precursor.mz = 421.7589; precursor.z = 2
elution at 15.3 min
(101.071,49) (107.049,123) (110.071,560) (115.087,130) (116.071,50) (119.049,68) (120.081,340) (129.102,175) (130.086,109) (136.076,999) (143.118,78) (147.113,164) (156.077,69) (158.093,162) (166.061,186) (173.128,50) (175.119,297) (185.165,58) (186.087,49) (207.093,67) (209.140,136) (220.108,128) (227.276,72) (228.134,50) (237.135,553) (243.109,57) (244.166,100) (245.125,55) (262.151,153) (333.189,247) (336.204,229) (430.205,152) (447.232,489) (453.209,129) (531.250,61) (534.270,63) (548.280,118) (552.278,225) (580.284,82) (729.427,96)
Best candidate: INQLNIK
P(correct): 0.65
Also possible: none found
Measured neutral mass: 841.503 Da
Peaks accounted for: 147.113 (y1 +K) | 244.166 (y4(2+) +LNI) | 729.427 (y6 +NQ) | 228.134 (b2 +IN) | 129.102 (y1-18) | 130.086 (y1-17) | 101.071 (Imm-Q)

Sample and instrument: The protease here was trypsin. The experiment used HCD for fragmentation.